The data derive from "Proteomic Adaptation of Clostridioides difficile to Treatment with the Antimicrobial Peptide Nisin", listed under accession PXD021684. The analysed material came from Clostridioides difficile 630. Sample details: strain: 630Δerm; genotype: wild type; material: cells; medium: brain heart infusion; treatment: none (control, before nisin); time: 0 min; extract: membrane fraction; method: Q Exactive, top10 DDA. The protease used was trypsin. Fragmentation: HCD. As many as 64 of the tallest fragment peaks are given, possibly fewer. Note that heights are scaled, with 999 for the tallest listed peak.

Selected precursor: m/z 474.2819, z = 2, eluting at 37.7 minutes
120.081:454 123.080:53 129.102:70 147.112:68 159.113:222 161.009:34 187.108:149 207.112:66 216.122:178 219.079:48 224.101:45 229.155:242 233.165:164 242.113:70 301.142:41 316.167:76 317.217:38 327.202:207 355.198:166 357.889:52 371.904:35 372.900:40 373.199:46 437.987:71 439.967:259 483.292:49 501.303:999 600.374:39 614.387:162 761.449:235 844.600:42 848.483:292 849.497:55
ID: VSFIPSGIK 0.99
Mods: none
Elemental formula: C45H74N10O12
Calculated monoisotopic mass: 946.5488 Da
Share of listed intensity explained: 65%
Backbone bonds with an ion: 6 of 8
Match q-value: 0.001
Protein: Membrane protein (CD630_05730, Q189B6)
Residues: 103-111
Taxon: Clostridioides difficile
Order not shown by the fragments: P5-S6, G7-I8
Marked peaks:
501.303	y5
120.081	imm. F
848.483	y8
761.449	y7
159.113	a2
355.198	IPSG internal
614.387	y6
187.108	b2
316.167	b3-H2O
242.113	PSG internal
129.102	y1-H2O
147.112	y1
483.292	y5-H2O
224.101	PSG-H2O internal
317.217	y3